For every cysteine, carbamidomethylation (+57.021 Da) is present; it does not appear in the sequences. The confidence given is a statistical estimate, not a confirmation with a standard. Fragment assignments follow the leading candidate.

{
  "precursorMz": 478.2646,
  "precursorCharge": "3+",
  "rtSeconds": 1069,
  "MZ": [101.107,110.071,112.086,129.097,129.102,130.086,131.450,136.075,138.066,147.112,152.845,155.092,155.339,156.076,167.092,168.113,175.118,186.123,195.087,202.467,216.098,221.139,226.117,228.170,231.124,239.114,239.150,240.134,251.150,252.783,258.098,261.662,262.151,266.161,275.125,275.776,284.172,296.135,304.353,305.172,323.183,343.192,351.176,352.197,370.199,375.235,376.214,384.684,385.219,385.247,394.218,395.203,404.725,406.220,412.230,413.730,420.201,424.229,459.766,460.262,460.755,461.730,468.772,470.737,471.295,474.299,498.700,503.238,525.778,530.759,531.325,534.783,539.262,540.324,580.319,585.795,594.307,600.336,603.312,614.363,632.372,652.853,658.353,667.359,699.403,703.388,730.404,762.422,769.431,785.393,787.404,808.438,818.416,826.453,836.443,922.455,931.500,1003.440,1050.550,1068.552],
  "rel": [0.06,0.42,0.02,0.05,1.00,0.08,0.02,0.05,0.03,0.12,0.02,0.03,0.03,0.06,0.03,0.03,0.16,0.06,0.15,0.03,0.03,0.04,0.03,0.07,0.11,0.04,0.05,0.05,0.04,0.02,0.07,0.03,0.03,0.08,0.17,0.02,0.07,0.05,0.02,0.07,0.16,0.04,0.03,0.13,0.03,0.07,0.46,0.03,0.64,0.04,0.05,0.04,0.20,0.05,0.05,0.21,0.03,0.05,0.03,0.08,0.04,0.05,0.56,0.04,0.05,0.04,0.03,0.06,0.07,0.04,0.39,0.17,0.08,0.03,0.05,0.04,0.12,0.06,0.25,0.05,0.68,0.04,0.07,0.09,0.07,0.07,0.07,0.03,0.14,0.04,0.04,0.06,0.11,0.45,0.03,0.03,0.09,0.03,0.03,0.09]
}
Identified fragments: [(147.11, "y1+"), (284.17, "y2+"), (412.23, "y3+"), (540.32, "y4+"), (703.39, "y5+"), (352.20, "y5++"), (818.42, "y6+"), (931.50, "y7+"), (1068.55, "y8+"), (534.78, "y8++"), (603.31, "y9++"), (667.36, "y10++"), (228.17, "b2+"), (730.40, "b6+"), (129.10, "y1-H2O+"), (130.09, "y1-NH3+"), (266.16, "y2-H2O+"), (394.22, "y3-H2O+"), (395.20, "y3-NH3+"), (262.15, "y4-NH3++"), (1050.55, "y8-H2O+"), (525.78, "y8-H2O++"), (594.31, "y9-H2O++"), (658.35, "y10-H2O++"), (503.24, "internal-HHLD"), (101.11, "imm(K)"), (110.07, "imm(H)"), (136.08, "imm(Y)")]
Top candidate: VKHHLDYKQHK
How sure: 0.99
Modifications: none
Calculated monoisotopic mass: 1431.7735 Da
Matched intensity: 34%
Bonds covered: 10 of 10
Likely also present: KGHTGVISR (2+, m/z 477.78): y1+ 175.12, b2+ 186.12, b3+ 323.18, y3+ 375.24, b4+ 424.23, y5+ 531.33, b6+ 580.32, y6+ 632.37, y7+ 769.43, y8+ 826.45

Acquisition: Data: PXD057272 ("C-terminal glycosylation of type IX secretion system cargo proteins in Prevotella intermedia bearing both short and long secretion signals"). Source species: Prevotella intermedia ATCC 25611 = DSM 20706. Experimental condition: strain: ATCC 25611; medium: brain-heart infusion and tryptic soy broth with hemin, vitamin K and cysteine; time: 24 h growth. The protease used was trypsin. The data come from Orbitrap Fusion Lumos.